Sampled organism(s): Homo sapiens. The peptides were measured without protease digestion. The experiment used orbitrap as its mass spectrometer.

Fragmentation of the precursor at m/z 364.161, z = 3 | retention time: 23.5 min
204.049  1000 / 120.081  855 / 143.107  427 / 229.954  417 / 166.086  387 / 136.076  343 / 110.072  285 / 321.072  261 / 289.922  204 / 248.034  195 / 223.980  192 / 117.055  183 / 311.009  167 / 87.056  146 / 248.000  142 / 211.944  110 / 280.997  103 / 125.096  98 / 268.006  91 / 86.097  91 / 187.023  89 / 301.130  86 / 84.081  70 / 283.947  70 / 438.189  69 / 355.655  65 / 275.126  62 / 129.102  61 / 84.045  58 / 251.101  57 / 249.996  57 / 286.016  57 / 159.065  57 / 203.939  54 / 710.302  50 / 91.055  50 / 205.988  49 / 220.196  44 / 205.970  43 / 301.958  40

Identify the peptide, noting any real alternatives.
YHHTGNNTF
Confidence: 0.90
Alternative assignments: -

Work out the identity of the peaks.
87.056 immonium N, 110.072 immonium H, 120.081 immonium F, 136.076 immonium Y, 166.086 y1, 301.130 b2, 355.655 b6^2, 438.189 b3, 710.302 b6

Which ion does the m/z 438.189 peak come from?
The identity of the m/z 438.189 peak is b3: the first 3 residues (YHH), charge 1+.

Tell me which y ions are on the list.
y1.

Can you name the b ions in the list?
b2, b3 and b6.